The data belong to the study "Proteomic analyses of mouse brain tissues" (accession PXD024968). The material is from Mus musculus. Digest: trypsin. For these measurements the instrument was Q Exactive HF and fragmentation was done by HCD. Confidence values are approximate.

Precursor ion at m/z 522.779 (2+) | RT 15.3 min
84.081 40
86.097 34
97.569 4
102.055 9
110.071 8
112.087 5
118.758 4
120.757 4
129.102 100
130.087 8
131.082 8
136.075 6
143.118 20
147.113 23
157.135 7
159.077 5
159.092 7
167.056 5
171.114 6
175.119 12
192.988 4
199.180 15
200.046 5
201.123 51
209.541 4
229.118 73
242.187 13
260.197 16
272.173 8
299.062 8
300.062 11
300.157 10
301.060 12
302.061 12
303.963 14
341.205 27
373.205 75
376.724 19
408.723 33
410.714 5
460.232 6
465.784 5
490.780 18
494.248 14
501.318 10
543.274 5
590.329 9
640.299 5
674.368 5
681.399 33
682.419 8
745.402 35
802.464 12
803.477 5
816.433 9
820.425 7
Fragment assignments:
m/z 175.119: y(1) +R
m/z 272.173: y(2) +P
m/z 501.318: y(4) +KT
m/z 745.402: y(6) +PM(ox)
m/z 373.205: y(6)^2
m/z 816.433: y(7) +A
m/z 408.723: y(7)^2
m/z 229.118: b(2) +DL
m/z 300.157: b(3) +A
m/z 681.399: y(6)-CH4SO
m/z 341.205: y(6)-CH4SO^2
m/z 376.724: y(7)-CH4SO^2
m/z 201.123: a(2)
m/z 490.780: precursor-CH4SO^2
m/z 84.081: immonium K-NH3
m/z 86.097: immonium L/I
m/z 112.087: immonium R-NH3
Suggested sequence: DLAPM(ox)KTPR, probability 0.98
PTMs: oxidation on M5
Elemental formula: C44H77N13O14S
Theoretical neutral mass: 1043.5434 Da
Share of listed intensity explained: 53%
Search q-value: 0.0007
Protein match: Kelch-like protein 41 (Klhl41, A2AUC9)
Position in protein: 477-485
Neutral mass: 1043.543 Da